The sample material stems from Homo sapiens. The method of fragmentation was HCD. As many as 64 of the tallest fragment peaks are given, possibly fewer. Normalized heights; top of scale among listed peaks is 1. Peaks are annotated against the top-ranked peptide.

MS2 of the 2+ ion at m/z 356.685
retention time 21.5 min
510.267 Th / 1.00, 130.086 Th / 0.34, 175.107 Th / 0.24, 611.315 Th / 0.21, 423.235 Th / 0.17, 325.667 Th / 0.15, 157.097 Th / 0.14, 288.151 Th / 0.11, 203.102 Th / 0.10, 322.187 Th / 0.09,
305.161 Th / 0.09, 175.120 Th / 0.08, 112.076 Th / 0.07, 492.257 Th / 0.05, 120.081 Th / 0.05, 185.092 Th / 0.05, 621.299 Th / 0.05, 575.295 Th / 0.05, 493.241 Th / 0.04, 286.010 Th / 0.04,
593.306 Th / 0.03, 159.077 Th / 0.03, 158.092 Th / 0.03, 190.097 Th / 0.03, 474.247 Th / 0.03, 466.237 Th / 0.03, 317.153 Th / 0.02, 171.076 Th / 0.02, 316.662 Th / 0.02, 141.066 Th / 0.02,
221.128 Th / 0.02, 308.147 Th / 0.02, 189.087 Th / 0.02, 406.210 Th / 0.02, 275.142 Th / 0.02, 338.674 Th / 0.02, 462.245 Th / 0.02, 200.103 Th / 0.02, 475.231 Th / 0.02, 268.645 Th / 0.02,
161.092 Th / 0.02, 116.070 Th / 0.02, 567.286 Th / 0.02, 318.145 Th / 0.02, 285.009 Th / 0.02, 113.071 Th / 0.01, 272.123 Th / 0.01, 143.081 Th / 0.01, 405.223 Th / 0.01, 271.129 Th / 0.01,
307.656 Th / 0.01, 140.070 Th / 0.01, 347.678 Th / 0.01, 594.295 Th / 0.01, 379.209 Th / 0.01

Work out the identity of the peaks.
510.267 y4
175.107 a2
611.315 y5
423.235 y3
203.102 b2
322.187 y2
305.161 y2-NH3
175.120 y1
492.257 y4-H2O
120.081 imm F
185.092 b2-H2O
493.241 y4-NH3
593.306 y5-H2O
158.092 y1-NH3
171.076 TS-H2O internal
189.087 TS internal
406.210 y3-NH3
161.092 TS-CO internal
272.123 b3-H2O
405.223 y3-H2O
347.678 precursor-H2O++

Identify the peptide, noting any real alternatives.
TTSTFR - secure

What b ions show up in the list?
b2.

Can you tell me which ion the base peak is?
The peak at m/z 510.267 belongs to y4, i.e. the last 4 residues (STFR), charge 1+.